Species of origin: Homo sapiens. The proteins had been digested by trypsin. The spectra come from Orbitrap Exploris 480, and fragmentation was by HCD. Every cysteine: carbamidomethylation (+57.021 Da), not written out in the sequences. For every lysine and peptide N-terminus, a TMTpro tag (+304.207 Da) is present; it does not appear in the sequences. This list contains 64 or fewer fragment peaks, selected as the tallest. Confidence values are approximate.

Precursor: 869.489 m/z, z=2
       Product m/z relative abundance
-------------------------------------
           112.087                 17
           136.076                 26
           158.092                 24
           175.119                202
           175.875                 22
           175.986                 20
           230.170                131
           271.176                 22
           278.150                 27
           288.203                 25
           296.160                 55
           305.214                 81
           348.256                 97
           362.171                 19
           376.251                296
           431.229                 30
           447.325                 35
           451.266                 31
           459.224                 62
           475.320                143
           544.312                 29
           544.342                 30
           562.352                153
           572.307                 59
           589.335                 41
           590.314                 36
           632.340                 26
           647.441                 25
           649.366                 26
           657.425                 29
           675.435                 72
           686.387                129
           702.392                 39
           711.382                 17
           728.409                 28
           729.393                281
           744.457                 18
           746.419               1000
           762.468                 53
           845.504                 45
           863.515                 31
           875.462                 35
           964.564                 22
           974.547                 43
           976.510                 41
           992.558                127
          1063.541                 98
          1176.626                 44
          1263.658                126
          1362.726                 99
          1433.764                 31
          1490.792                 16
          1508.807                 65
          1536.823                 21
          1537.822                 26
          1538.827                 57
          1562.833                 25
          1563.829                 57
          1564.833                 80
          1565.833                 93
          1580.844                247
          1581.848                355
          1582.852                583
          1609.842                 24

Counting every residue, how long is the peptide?
13 residues.

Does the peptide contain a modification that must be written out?
No.

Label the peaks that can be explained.
175.119 y(1) +R; 288.203 y(2) +L; 451.266 y(3) +Y; 649.366 y(5) +PT; 746.419 y(6) +P; 875.462 y(7) +E; 976.510 y(8) +T; 1063.541 y(9) +S; 1176.626 y(10) +I; 1263.658 y(11) +S; 1362.726 y(12) +V; 376.251 b(1) +A; 475.320 b(2) +V; 562.352 b(3) +S; 675.435 b(4) +I; 762.468 b(5) +S; 863.515 b(6) +T; 992.558 b(7) +E; 158.092 y(1)-NH3; 271.176 y(2)-NH3; 728.409 y(6)-H2O; 729.393 y(6)-NH3; 544.342 b(3)-H2O; 657.425 b(4)-H2O; 744.457 b(5)-H2O; 845.504 b(6)-H2O; 974.547 b(7)-H2O; 348.256 a(1); 447.325 a(2); 647.441 a(4); 964.564 a(7); 278.150 internal PPT-H2O; 296.160 internal PPT; 362.171 internal PTY; 459.224 internal PPTY; 572.307 internal PPTYL; 112.087 Imm-R-NH3; 136.076 Imm-Y; 305.214 intact tag

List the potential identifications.
1. AVSISTEPPTYLR (firm, 99%)

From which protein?
SWI/SNF-related matrix-associated actin-dependent regulator of chromatin subfamily B member 1 (SMARCB1, Q12824), residues 109 to 121.